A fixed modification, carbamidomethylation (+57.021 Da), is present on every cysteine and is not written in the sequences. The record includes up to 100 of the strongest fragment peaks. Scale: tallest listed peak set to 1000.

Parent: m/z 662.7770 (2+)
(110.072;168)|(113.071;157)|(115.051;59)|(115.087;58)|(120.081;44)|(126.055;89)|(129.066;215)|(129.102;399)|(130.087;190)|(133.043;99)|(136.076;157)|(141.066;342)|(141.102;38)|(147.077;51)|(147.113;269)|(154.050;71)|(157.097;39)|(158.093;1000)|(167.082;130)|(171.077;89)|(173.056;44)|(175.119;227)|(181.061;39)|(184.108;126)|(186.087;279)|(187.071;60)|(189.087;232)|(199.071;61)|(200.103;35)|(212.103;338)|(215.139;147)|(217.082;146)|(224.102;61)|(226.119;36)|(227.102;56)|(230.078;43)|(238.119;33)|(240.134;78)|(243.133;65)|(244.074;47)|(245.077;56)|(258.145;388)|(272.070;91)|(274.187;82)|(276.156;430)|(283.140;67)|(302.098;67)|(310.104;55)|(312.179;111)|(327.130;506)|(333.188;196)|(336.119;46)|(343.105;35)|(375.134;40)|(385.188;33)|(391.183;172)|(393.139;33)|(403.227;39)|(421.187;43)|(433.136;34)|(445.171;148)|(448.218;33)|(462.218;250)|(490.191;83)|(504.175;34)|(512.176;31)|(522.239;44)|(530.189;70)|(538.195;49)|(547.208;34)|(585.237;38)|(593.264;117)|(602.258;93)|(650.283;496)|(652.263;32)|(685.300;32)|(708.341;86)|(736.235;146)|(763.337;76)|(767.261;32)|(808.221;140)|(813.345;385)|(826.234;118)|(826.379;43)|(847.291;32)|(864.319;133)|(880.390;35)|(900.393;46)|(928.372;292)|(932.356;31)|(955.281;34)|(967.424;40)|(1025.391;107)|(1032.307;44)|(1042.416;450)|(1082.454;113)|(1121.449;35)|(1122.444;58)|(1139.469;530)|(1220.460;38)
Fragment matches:
- y1-H2O, 129.102
- y1-NH3, 130.087
- imm(Y), 136.076
- y1, 147.113
- a2, 158.093
- int PN-CO, 184.108
- b2, 186.087
- int AD, 187.071
- int PN, 212.103
- int DE-CO, 217.082
- int ND, 230.078
- int DE, 245.077
- y2-H2O, 258.145
- y2, 276.156
- b3, 283.140
- int PND, 327.130
- int DYG, 336.119
- int GMAD, 375.134
- y3, 391.183
- int NDY, 393.139
- y4, 462.218
- int PNDY, 490.191
- y5, 593.264
- y6, 650.283
- y7, 813.345
- y8, 928.372
- y9-NH3, 1025.391
- y9, 1042.416
- y10-H2O, 1121.449
- y10-NH3, 1122.444
- y10, 1139.469
Candidate: NAPNDYGMADEK
Reliability: high
Mods: none | Molecular formula: C54H81N15O22S | Theoretical neutral mass: 1323.5401 Da | Intensity explained: 58% | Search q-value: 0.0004 | Neutral mass: 1323.539 Da | Stretches of unproven order: N1-A2

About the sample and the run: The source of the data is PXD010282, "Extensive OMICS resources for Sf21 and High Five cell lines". Species listed for the study: Spodoptera frugiperda and Trichoplusia ni. Experimental condition: strain: Sf21; material: cells; extract: tryptic peptides, high pH reversed-phase prefractionated; method: MaxQuant Andromeda peak list, HCD FTMS. The protein sample was treated with trypsin for digestion. Multiply charged fragments may be listed at their singly charged m/z, since the data were charge-deconvoluted.